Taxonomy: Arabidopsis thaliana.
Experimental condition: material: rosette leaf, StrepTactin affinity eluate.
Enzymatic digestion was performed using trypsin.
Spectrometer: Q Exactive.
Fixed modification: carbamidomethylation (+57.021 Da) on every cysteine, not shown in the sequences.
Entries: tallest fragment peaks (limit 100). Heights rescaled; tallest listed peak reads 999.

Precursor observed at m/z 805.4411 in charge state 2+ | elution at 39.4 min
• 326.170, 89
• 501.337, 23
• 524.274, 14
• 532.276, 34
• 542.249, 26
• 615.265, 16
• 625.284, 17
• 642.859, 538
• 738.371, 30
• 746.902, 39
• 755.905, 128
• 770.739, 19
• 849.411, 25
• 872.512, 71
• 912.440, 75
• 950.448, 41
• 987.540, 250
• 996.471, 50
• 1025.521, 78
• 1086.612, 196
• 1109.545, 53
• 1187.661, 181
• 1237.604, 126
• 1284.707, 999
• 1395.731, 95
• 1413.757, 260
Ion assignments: 1284.71 y11; 642.86 y11²⁺; 1413.76 y12; 987.54 y8; 1086.61 y9; 1187.66 y10; 755.91 y13²⁺; 1237.60 b11; 1395.73 y12-H2O; 326.17 b3; 872.51 y7; 1109.55 b10; 746.90 y13-H2O²⁺; 738.37 b7; 542.25 int(PTVDE); 849.41 b8-H2O; 501.34 y4; 524.27 b5
Rank 1: VPEPTVDET(+27.99)IQILK
Confidence in the match: 85%
Other candidates: none of these, probability 15%
Molecular formula: C72H120N16O25
Precursor error: +4.1 ppm
Intensity explained: 90%
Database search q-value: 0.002
Protein match: Chaperone protein ClpC1, chloroplastic (CLPC1, Q9FI56)
Taxon: Arabidopsis thaliana
Order taken from the database: E8-I10, I12-K14